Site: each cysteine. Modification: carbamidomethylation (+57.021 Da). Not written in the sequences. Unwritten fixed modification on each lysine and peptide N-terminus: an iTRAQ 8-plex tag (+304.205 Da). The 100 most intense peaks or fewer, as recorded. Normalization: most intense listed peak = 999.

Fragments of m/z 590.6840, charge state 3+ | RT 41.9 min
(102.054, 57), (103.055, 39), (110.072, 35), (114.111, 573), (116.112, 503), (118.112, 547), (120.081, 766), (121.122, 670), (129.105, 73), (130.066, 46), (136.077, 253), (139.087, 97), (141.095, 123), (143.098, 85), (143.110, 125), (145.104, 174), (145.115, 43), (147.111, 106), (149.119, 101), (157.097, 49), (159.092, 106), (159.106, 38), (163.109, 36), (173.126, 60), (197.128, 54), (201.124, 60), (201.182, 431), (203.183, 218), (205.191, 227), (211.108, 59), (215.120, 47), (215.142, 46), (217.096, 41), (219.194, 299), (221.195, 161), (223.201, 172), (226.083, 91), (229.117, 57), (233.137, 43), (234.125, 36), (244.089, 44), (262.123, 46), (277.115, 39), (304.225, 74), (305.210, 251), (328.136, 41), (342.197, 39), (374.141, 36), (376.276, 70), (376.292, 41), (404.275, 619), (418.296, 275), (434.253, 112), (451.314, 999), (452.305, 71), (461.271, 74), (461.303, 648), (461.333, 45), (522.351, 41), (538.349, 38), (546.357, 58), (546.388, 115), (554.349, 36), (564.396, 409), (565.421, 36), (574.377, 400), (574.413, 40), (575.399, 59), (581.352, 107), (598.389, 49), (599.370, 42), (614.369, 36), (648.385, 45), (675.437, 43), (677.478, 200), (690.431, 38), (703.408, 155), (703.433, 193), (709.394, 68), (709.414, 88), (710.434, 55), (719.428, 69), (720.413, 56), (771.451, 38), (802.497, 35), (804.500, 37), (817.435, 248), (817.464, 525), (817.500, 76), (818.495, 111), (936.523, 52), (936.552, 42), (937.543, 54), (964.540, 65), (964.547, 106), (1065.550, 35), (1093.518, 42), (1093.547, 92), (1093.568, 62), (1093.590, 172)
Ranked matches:
* VGIENFELLK: 90%
Modified residues: only the fixed ones | Molecular formula: C68[13C]14H136N18[15N]2O22 | Calculated mass: 1769.0548 Da | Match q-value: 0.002 | Neutral mass: 1769.030 Da
Annotated peaks:
mz,ion
102.05,Imm-E
114.11,reporter
116.11,reporter
118.11,reporter
121.12,reporter
305.21,cleaved tag
376.29,a1
404.28,b1
451.31,y1
461.30,b2
546.39,a3
564.40,y2
574.38,b3
677.48,y3
703.43,b4
817.46,b5
936.55,y5-NH3
964.54,b6
1093.59,b7

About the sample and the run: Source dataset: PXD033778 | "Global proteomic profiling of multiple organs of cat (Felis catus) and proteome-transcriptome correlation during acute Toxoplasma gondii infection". The biological material was derived from Felis catus. Sample details: time: 7 days post-infection. The protease here was trypsin. MS instrument: TripleTOF 5600.